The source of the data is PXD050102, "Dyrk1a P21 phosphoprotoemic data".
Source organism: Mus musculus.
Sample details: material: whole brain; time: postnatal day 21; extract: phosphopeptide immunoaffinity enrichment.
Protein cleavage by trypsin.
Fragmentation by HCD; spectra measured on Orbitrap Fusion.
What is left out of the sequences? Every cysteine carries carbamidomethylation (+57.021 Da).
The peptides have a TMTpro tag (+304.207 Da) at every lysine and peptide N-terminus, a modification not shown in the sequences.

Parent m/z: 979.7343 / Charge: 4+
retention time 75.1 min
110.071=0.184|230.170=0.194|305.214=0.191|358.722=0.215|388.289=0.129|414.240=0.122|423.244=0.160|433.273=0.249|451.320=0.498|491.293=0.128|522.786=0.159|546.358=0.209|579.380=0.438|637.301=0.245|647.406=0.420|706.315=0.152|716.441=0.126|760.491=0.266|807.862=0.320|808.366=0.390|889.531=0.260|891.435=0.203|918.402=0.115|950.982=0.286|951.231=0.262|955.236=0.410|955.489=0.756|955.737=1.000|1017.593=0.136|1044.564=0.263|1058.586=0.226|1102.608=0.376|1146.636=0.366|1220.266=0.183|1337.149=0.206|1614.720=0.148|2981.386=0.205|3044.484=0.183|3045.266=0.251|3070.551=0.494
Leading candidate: QITIEQEPLGNKEDPEDDS[+79.9663]EDEHQK
Confidence: almost certain
Modifications: phosphorylation on S19 | Formula: C144[13C]21H263N36[15N]6O64P | Mass error: +5.1 ppm | Source protein: Solute carrier family 28 member 3 (Slc28a3, Q9ERH8) | Position in protein: 71-95 | Protein's organism: Mus musculus | Observed mass: 3914.908 Da | Residues the ladder does not order: P8-D14, P15-D21
Identified fragments: 110.071 = Imm-H; 305.214 = intact tag; 358.722 = y3^2; 414.240 = y4-H2O^2; 423.244 = y4^2; 433.273 = b1; 451.320 = y1; 546.358 = b2; 579.380 = y2; 637.301 = y8-H3PO4^2; 647.406 = b3; 716.441 = y3; 760.491 = b4; 807.862 = y11-H3PO4^2; 808.366 = y11-H3PO4^2+i; 889.531 = b5; 955.236 = precursor-H3PO4^4; 955.489 = precursor-H3PO4^4+i; 955.737 = precursor-H3PO4^4+2i; 1017.593 = b6; 1102.608 = b14^2; 1146.636 = b7; 1614.720 = y11-H3PO4